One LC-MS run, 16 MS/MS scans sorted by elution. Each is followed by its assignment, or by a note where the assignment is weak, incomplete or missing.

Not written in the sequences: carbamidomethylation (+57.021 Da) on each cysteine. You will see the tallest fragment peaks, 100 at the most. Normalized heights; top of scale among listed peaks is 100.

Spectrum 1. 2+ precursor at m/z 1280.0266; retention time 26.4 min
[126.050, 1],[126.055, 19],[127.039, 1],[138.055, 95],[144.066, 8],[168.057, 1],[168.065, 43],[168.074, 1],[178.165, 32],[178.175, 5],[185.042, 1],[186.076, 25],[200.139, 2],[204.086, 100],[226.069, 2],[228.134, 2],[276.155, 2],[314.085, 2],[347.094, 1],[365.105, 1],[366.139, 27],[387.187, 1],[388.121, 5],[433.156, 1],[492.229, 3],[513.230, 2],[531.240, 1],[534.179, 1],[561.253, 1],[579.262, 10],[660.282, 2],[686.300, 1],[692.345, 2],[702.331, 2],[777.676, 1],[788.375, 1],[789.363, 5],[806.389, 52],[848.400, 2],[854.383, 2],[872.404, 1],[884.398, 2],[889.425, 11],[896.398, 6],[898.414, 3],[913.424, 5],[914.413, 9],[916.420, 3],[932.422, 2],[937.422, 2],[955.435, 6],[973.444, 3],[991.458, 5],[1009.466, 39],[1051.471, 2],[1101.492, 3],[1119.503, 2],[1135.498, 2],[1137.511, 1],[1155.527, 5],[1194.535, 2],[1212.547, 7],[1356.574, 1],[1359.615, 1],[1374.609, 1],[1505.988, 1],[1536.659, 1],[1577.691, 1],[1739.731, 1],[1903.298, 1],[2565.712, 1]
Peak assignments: ox HexNAc fragment 138.055, ox HexNAc fragment 144.066, ox HexNAc-2H2O 168.065, ox HexNAc-H2O 186.076, a_2 200.139, ox HexNAc 204.086, b_2 228.134, y_2 276.155, ox HexHexNAc 366.139, y_3-H2O 387.187, SSEE internal 433.156, y_4 492.229, b_5-H2O 513.230, b_5 531.240, y_5-H2O 561.253, y_5 579.262, b_6 660.282, y_6 692.345, Y0 806.389, Y1 1009.466, Y1+Fuc 1155.527, Y2 1212.547, Y3 1374.609, Y4 1536.659
What it could be:
1. NISSEEK, glycosylated (about 1753 Da of glycan, composition uncertain) - 0.90
Neutral mass: 2558.039 Da

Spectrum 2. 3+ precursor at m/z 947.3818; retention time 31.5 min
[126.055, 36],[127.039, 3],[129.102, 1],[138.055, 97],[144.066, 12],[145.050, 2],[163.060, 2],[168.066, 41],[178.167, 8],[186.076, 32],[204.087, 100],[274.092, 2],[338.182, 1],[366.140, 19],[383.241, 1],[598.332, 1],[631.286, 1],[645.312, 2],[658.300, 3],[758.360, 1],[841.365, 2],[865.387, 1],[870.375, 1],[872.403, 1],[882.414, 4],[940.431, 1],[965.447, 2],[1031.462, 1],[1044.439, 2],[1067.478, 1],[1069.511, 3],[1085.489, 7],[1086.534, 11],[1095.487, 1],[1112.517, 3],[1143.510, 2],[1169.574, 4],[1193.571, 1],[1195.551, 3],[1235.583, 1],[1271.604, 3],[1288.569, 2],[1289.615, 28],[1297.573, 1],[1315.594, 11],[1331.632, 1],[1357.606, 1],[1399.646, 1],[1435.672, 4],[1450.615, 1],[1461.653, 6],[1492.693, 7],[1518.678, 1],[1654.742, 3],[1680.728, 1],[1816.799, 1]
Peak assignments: ox HexNAc fragment 138.055, ox HexNAc fragment 144.066, ox HexNAc-2H2O 168.066, ox HexNAc-H2O 186.076, ox HexNAc 204.087, y_2 338.182, ox HexHexNAc 366.140, Y1^2 658.300, y_7 870.375, Y0 1112.517, Y1 1315.594, Y1+Fuc 1461.653, Y2 1518.678, Y3 1680.728
What it could be:
1. KN(+1727.61)ASNMEYR - 0.90
Modifications: an N-glycan of composition HexNAc3Hex6Fuc1 on N2
Theoretical neutral mass: 2839.1210 Da
Intensity explained: 67%
Neutral mass: 2839.124 Da
Stretches of unproven order: K1-N2, A3-E7, Y8-R9

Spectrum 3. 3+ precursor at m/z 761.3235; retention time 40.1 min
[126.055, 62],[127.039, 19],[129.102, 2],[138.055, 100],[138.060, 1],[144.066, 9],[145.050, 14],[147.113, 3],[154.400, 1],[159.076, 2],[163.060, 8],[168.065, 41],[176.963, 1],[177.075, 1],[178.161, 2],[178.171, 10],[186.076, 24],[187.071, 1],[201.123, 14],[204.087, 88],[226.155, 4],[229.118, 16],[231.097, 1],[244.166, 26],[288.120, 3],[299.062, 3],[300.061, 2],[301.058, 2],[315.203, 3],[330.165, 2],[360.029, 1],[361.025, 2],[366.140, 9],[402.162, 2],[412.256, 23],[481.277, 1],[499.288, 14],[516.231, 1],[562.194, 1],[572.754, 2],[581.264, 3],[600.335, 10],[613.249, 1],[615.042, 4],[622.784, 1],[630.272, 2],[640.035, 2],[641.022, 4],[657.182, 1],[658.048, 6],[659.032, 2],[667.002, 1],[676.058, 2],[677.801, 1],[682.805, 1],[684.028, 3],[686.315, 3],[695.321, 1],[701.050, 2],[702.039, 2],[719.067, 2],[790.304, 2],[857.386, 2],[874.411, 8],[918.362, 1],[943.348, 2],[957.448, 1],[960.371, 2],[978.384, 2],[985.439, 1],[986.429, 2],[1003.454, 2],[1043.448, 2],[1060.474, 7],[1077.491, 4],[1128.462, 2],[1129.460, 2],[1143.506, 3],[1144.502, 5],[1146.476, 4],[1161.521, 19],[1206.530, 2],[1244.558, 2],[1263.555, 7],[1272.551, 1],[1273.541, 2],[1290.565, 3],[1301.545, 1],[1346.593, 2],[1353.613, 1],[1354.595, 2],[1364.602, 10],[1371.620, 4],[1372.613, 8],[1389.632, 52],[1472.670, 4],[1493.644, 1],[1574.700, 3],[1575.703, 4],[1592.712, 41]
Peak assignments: y_1-H2O 129.102, ox HexNAc fragment 138.055, ox HexNAc fragment 144.066, y_1 147.113, TG internal 159.076, ox HexNAc-2H2O 168.065, ox HexNAc-H2O 186.076, GE internal 187.071, a_2 201.123, ox HexNAc 204.087, y_2-H2O 226.155, b_2 229.118, ET internal 231.097, y_2 244.166, ETG internal 288.120, y_3 315.203, b_3 330.165, ox HexHexNAc 366.140, TGEN internal 402.162, y_4 412.256, y_5-H2O 481.277, y_5 499.288, b_5 516.231, y_11-NH3^2 572.754, y_11^2 581.264, y_6 600.335, b_6-NH3 613.249, b_6 630.272, Y0^2 695.321, b_7 790.304, y_8-NH3 857.386, y_8 874.411, b_9-H2O 960.371, b_9 978.384, y_9-H2O 985.439, y_9-NH3 986.429, y_9 1003.454, y_10-NH3 1043.448, y_10 1060.474, b_11-H2O 1128.462, b_11-H2O 13C 1129.460, y_11-H2O 1143.506, y_11-NH3 1144.502, b_11 1146.476, y_11 1161.521, y_12-H2O 1272.551, y_12-NH3 1273.541, y_12 1290.565, Y0 1389.632, Y1 1592.712
What it could be:
1. VETGEN(+892.32)CTSPAPK - 0.90
Modifications: an N-glycan of composition HexNAc2Hex3 on N6
Theoretical neutral mass: 2280.9414 Da
Intensity explained: 71%
Neutral mass: 2280.949 Da
Stretches of unproven order: none

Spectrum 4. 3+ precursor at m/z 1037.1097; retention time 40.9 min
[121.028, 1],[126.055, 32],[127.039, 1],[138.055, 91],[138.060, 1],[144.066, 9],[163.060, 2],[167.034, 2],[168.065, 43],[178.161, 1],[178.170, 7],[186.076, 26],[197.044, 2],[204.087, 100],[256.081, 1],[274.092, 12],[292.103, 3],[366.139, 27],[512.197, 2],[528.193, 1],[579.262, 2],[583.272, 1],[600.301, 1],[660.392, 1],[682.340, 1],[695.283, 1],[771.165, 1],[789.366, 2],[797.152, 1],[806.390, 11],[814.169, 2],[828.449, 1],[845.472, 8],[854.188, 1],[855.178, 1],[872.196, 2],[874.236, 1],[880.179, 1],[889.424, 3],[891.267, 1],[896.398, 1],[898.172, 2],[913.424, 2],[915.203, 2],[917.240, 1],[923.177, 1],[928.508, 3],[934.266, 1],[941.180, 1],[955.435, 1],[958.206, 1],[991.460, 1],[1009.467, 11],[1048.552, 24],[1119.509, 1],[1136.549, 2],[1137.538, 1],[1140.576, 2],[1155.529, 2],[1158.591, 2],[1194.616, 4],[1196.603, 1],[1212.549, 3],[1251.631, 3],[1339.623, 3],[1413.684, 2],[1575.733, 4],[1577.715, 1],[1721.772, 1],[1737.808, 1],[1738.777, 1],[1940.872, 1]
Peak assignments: ox HexNAc fragment 138.055, ox HexNAc fragment 144.066, ox HexNAc-2H2O 168.065, ox HexNAc-H2O 186.076, ox HexNAc 204.087, ox HexHexNAc 366.139, ox HexHexNAcFuc 512.197, ox Hex2HexNAc 528.193, b_6-NH3 583.272, b_6 600.301, y_6 660.392, b_7-NH3 682.340, Y0 845.472, Y1 1048.552, Y1+Fuc 1194.616, Y2 1251.631, Y3 1413.684, Y4 1575.733, Y5 1737.808
What it could be:
1. ANATIEVK plus an N-glycan near 2264 Da; its composition is open - 0.90
Neutral mass: 3108.307 Da

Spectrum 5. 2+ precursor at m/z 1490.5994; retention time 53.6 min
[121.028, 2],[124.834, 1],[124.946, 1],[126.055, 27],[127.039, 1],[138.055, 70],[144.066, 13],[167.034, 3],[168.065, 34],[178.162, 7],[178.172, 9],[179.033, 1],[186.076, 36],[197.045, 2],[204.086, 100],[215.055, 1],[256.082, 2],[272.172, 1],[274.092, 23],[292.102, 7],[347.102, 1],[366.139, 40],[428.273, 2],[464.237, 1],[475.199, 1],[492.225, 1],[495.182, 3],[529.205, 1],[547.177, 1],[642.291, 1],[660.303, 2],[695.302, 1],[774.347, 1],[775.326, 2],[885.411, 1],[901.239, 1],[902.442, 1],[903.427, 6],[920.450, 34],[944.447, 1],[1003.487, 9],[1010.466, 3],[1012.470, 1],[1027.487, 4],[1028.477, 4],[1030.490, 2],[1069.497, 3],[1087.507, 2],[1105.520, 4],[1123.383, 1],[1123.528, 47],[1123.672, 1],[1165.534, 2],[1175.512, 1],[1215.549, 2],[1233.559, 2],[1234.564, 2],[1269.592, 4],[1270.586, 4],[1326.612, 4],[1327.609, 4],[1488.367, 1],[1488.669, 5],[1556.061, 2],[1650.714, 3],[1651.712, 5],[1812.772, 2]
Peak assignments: ox HexNAc fragment 138.055, ox HexNAc fragment 144.066, ox HexNAc-2H2O 168.065, ox HexNAc-H2O 186.076, ox HexNAc 204.086, ox NeuAc-H2O 274.092, ox NeuAc 292.102, ox HexHexNAc 366.139, y_4-NH3 475.199, y_4 492.225, b_6-H2O 642.291, b_6 660.303, b_7 774.347, Y0 920.450, Y1 1123.528, Y1+Fuc 1269.592, Y1+Fuc 13C 1270.586, Y2 1326.612, Y2 13C 1327.609, Y3 1488.669, Y4 1650.714, Y4 13C 1651.712, Y5 1812.772
What it could be:
1. LSVECAN(+2059.73)K - 0.90
Modifications: an N-glycan of composition HexNAc4Hex5Fuc1NeuAc1 on N7
Theoretical neutral mass: 2979.1783 Da
Intensity explained: 77%
Neutral mass: 2979.184 Da
Stretches of unproven order: L1-E4, C5-A6

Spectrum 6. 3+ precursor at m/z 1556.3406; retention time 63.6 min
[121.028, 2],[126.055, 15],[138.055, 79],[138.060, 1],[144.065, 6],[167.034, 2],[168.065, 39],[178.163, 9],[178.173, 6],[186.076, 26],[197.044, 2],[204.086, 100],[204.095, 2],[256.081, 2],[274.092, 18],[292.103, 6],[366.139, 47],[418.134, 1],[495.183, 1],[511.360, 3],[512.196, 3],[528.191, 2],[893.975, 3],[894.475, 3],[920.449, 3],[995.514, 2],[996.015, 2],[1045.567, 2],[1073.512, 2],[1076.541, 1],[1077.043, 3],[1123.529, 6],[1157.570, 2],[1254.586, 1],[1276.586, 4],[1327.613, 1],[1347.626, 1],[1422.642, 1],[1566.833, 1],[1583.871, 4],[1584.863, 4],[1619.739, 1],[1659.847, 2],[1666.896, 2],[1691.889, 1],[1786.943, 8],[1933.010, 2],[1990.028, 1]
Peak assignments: -
What it could be: none found
Neutral mass: 4666.000 Da

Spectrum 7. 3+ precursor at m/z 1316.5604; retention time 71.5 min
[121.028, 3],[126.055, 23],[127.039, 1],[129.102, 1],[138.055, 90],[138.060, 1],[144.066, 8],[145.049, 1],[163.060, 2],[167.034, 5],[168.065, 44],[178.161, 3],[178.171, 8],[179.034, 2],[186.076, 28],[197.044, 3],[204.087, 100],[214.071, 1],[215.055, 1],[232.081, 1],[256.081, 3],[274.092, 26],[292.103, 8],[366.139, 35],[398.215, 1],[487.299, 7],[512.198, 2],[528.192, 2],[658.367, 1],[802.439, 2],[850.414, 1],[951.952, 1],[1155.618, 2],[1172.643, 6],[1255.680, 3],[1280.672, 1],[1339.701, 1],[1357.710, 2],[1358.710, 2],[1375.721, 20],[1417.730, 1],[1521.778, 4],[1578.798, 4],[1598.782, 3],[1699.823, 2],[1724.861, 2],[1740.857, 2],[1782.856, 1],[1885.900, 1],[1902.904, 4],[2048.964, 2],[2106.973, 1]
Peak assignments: y_1-H2O 129.102, ox HexNAc fragment 138.055, ox HexNAc fragment 144.066, ox HexNAc-2H2O 168.065, ox HexNAc-H2O 186.076, ox HexNAc 204.087, ox NeuAc-H2O 274.092, ox NeuAc 292.103, ox HexHexNAc 366.139, y_3 398.215, ox HexHexNAcFuc 512.198, ox Hex2HexNAc 528.192, y_5 658.367, Y4^2 951.952, Y0 1172.643, Y1 1375.721, Y1+Fuc 1521.778, Y2 1578.798, Y2+Fuc 1724.861, Y3 1740.857, Y4 1902.904
What it could be:
1. LVNSTFLHNK, glycosylated (about 2774 Da of glycan, composition uncertain), taking the precursor as the M+1 isotope peak - 0.90
Neutral mass: 3946.659 Da

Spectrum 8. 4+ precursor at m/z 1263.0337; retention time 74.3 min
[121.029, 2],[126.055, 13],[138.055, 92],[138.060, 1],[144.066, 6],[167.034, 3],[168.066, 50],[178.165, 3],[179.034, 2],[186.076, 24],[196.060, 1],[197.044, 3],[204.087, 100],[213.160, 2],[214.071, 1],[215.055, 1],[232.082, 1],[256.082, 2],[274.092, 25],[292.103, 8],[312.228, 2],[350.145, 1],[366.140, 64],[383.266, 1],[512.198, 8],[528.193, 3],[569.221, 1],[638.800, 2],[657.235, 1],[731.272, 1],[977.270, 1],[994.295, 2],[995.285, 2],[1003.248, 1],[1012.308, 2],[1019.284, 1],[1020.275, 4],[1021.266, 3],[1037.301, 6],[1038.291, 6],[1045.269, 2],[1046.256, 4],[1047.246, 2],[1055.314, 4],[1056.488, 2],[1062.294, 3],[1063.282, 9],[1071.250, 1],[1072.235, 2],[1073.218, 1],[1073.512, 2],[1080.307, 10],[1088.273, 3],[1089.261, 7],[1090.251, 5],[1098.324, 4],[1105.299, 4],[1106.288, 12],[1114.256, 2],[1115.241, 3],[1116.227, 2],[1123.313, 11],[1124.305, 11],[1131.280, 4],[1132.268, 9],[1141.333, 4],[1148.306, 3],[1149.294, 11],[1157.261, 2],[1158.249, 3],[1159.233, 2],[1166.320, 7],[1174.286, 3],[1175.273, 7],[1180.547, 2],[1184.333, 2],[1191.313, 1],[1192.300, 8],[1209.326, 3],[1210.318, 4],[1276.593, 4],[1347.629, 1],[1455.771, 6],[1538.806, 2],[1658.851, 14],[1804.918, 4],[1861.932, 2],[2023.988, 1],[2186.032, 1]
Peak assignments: ox HexNAc fragment 138.055, ox HexNAc fragment 144.066, ox HexNAc-2H2O 168.066, ox HexNAc-H2O 186.076, ox HexNAc 204.087, b_2 213.160, ox NeuAc-H2O 274.092, ox NeuAc 292.103, b_3 312.228, ox HexHexNAc 366.140, b_4 383.266, ox HexHexNAcFuc 512.198, ox Hex2HexNAc 528.193, ox HexHexNAcNeuAc 657.235, y_10-NH3 1056.488, y_10 1073.512, Y0 1455.771, Y1 1658.851, Y1+Fuc 1804.918, Y2 1861.932, Y3 2023.988, Y4 2186.032
What it could be:
1. VLVAPPSEEANTTK carrying about 3592 Da of N-glycan of unsettled composition, taking the precursor as the M+1 isotope peak - 0.90
Neutral mass: 5048.106 Da

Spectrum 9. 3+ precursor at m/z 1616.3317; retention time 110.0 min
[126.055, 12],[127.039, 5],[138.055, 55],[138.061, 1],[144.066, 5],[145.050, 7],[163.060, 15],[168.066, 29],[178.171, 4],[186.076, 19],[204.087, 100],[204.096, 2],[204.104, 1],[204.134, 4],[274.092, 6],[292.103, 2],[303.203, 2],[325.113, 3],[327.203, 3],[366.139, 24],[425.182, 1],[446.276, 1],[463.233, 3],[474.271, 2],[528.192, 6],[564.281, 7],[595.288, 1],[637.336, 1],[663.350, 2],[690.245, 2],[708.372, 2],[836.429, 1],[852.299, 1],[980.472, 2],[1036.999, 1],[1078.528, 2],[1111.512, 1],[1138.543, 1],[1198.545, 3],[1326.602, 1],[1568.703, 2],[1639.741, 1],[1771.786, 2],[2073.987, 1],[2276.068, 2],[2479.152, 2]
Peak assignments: -
What it could be: not identified
Neutral mass: 4845.973 Da

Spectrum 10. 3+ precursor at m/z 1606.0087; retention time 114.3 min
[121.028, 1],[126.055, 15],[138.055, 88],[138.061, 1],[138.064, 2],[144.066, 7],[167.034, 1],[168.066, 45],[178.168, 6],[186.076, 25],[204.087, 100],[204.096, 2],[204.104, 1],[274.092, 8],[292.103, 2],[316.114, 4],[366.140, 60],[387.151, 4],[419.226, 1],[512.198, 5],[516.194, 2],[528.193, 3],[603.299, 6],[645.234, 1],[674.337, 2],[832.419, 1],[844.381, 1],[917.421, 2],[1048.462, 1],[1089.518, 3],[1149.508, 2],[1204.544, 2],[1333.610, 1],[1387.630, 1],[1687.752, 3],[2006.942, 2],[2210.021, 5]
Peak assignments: ox HexNAc fragment 138.055, ox HexNAc fragment 144.066, ox HexNAc-2H2O 168.066, ox HexNAc-H2O 186.076, ox HexNAc 204.087, ox HexHexNAc 366.140, ox HexHexNAcFuc 512.198, ox Hex2HexNAc 528.193, y_5 603.299, y_6 674.337, y_8 917.421, y_9 1048.462, y_10 1149.508, b_12 1333.610, b_13-NH3 1387.630, Y0 2006.942, Y1 2210.021
What it could be:
1. AVISMLNETMNEAPEETK with an N-glycan of about 2807 Da, composition not settled, taking the precursor as the M+2 isotope peak - 0.90
Neutral mass: 4815.004 Da

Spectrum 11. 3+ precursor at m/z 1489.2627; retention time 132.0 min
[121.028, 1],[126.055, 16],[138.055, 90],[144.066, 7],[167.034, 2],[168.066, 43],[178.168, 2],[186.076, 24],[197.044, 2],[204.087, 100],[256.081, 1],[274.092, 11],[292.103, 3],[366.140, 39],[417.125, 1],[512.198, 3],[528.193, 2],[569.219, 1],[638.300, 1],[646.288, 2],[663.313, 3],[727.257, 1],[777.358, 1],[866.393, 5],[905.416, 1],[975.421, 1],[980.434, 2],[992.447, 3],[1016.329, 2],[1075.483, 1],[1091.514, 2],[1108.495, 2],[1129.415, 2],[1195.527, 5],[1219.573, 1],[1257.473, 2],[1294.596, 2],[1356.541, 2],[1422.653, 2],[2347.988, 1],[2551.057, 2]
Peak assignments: ox HexNAc fragment 138.055, ox HexNAc fragment 144.066, ox HexNAc-2H2O 168.066, ox HexNAc-H2O 186.076, ox HexNAc 204.087, ox HexHexNAc 366.140, b_4 417.125, ox HexHexNAcFuc 512.198, ox Hex2HexNAc 528.193, y_6-NH3 646.288, y_6 663.313, b_6 727.257, y_7 777.358, y_9 905.416, y_10-NH3 975.421, y_10 992.447, b_8 1016.329, y_11 1091.514, b_9 1129.415, y_12 1219.573, b_10 1257.473, b_11 1356.541, Y0 2347.988, Y1 2551.057
What it could be:
1. DEGDYFCELQVSGANPMSSNK with an N-glycan of about 2118 Da, composition not settled - 0.90
Neutral mass: 4464.766 Da

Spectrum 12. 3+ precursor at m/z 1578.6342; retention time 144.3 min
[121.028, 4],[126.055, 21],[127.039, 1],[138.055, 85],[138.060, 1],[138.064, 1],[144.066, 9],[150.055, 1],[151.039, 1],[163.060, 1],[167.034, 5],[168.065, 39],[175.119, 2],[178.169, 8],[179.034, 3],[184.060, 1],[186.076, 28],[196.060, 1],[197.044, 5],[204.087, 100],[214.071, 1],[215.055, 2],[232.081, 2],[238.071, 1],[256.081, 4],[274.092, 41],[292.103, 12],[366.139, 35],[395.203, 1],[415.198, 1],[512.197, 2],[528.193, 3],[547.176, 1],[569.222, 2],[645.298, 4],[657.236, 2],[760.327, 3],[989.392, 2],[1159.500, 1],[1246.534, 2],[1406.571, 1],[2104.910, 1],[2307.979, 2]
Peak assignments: ox HexNAc fragment 138.055, ox HexNAc fragment 144.066, ox HexNAc-2H2O 168.065, y_1 175.119, ox HexNAc-H2O 186.076, ox HexNAc 204.087, ox HexHexNAc 366.139, y_3 395.203, b_3 415.198, ox HexHexNAcFuc 512.197, ox Hex2HexNAc 528.193, y_5 645.298, y_6 760.327, y_8 989.392, y_10 1159.500, y_11 1246.534, y_12 1406.571, Y0 2104.910, Y1 2307.979
What it could be:
1. LDWLGNCSGLNDDSYGYR carrying about 2629 Da of N-glycan of unsettled composition - 0.90
Neutral mass: 4732.881 Da

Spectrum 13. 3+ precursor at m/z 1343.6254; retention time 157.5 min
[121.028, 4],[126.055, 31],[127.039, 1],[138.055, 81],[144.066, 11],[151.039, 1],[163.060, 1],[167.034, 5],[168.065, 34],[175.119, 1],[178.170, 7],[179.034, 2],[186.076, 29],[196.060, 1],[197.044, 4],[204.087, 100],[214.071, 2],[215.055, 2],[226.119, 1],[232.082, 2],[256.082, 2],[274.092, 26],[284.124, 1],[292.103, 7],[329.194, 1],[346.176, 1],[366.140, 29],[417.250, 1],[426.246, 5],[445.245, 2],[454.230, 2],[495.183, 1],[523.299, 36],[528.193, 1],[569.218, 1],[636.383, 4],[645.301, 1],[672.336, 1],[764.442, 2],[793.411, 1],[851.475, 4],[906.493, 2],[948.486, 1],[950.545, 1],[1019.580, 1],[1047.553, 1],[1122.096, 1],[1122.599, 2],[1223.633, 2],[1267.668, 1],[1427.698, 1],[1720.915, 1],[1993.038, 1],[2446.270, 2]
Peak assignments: ox HexNAc fragment 138.055, ox HexNAc fragment 144.066, ox HexNAc-2H2O 168.065, y_1 175.119, ox HexNAc-H2O 186.076, ox HexNAc 204.087, PGE internal 284.124, y_3 329.194, ox HexHexNAc 366.140, y_4 426.246, b_5 454.230, y_5 523.299, ox Hex2HexNAc 528.193, y_6 636.383, y_8 764.442, b_8 793.411, y_9 851.475, b_9 906.493, y_10 950.545, b_10 1019.580, y_11-NH3 1047.553, Y0^2 1122.096, Y0^2 13C 1122.599, Y1^2 1223.633, Y1 2446.270
What it could be:
1. IGPGEPLELLCNVSGALPPPGR with an N-glycan of about 1785 Da, composition not settled, taking the precursor as the M+1 isotope peak - 0.90
Neutral mass: 4027.854 Da

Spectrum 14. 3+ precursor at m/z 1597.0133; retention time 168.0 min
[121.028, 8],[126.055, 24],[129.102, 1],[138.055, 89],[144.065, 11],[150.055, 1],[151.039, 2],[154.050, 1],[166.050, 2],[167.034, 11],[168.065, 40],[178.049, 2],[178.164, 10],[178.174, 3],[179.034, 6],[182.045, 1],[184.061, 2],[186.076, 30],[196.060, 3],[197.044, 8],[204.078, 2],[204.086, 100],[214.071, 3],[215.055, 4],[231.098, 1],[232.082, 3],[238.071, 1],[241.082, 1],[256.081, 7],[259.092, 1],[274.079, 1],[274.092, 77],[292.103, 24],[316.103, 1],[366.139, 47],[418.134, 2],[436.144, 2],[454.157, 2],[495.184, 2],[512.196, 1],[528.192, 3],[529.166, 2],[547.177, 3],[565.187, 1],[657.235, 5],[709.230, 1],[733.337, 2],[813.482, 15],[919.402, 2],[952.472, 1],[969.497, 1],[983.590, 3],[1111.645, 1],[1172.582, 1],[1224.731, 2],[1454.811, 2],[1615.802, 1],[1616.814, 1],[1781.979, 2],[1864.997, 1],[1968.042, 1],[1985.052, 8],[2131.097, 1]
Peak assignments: y_1-H2O 129.102, ox HexNAc fragment 138.055, ox HexNAc fragment 144.065, ox HexNAc-2H2O 168.065, ox HexNAc-H2O 186.076, ox HexNAc 204.086, TE internal 231.098, ox NeuAc-H2O 274.092, ox NeuAc 292.103, ox HexHexNAc 366.139, ox HexHexNAcFuc 512.196, ox Hex2HexNAc 528.192, ox HexHexNAcNeuAc 657.235, y_9 813.482, b_9-NH3 952.472, b_9 969.497, y_11 983.590, y_12 1111.645, y_13 1224.731, y_15 1454.811, Y0 1781.979, Y1 1985.052, Y1+Fuc 2131.097
What it could be:
1. NN(+3007.06)VTEIQGIPGAASGLIK - 0.90
Modifications: an N-glycan of composition HexNAc5Hex6Fuc1NeuAc3 on N2
Theoretical neutral mass: 4788.0263 Da
Intensity explained: 78%
Neutral mass: 4788.018 Da
Stretches of unproven order: N1-V3, T4-E5, G8-I9, P10-K18

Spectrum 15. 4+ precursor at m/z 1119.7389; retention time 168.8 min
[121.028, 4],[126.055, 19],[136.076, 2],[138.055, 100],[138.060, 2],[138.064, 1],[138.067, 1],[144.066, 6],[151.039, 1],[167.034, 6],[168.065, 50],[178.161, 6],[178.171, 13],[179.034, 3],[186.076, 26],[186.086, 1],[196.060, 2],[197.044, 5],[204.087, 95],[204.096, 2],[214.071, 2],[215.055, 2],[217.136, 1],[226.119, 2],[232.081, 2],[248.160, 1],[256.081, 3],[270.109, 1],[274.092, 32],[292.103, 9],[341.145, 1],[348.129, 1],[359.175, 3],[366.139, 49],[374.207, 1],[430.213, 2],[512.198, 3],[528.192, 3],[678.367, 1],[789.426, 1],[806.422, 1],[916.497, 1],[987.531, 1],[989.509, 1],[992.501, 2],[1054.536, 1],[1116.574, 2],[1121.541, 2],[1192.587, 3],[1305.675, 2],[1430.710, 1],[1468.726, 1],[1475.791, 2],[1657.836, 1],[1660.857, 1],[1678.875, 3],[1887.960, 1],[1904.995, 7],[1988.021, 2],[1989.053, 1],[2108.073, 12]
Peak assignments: imm Y 136.076, ox HexNAc fragment 138.055, ox HexNAc fragment 144.066, ox HexNAc-2H2O 168.065, ox HexNAc-H2O 186.076, NA internal 186.086, ox HexNAc 204.087, a_2 217.136, y_2 248.160, ox NeuAc-H2O 274.092, ox NeuAc 292.103, b_3 359.175, ox HexHexNAc 366.139, PLY internal 374.207, b_4 430.213, ox HexHexNAcFuc 512.198, ox Hex2HexNAc 528.192, y_6 789.426, b_8 916.497, b_9 987.531, y_8 989.509, Y1^2 1054.536, b_10 1116.574, b_12 1430.710, y_12 1475.791, b_14 1657.836, y_14 1660.857, Y0 1904.995, Y1 2108.073
What it could be:
1. LMNAPLYLAEWQNITK with an N-glycan of about 2571 Da, composition not settled - 0.90
Neutral mass: 4474.926 Da

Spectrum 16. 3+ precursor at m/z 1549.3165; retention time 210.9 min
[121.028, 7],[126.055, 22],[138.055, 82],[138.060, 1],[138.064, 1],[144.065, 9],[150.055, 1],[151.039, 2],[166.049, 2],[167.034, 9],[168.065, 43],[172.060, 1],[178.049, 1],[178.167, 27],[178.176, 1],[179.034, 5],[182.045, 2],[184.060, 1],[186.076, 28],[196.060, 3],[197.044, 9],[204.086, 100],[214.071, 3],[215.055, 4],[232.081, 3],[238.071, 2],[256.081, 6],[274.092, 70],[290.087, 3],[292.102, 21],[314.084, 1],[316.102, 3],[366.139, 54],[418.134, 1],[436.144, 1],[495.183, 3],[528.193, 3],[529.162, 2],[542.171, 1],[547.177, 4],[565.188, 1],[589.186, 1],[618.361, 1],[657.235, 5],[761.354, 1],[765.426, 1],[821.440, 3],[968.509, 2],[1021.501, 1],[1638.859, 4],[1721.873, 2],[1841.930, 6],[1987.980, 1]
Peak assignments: ox HexNAc fragment 138.055, ox HexNAc fragment 144.065, ox HexNAc-2H2O 168.065, ox HexNAc-H2O 186.076, ox HexNAc 204.086, ox NeuAc-H2O 274.092, ox NeuAc 292.102, ox HexHexNAc 366.139, ox Hex2HexNAc 528.193, y_5 618.361, ox HexHexNAcNeuAc 657.235, b_7 761.354, y_6 765.426, b_9 1021.501, Y0 1638.859, Y1 1841.930, Y1+Fuc 1987.980
What it could be:
1. MTQESALIFPFLN(+3007.06)K - 0.90
Modifications: an N-glycan of composition HexNAc5Hex6Fuc1NeuAc3 on N13
Theoretical neutral mass: 4644.9067 Da
Intensity explained: 75%
Neutral mass: 4644.928 Da
Stretches of unproven order: M1-L7, P10-K14

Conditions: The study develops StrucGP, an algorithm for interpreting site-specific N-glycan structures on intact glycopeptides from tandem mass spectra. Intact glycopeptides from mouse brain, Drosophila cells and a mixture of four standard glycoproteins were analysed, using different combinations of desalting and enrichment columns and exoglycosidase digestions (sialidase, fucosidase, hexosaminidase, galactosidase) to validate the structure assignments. The sample: organism: Mus musculus; material: brain; treatment: untreated; extract: C18 desalting, MAX then HILIC glycopeptide enrichment. The proteins had been digested by trypsin. MS instrument: Orbitrap Fusion Lumos | fragmentation: HCD.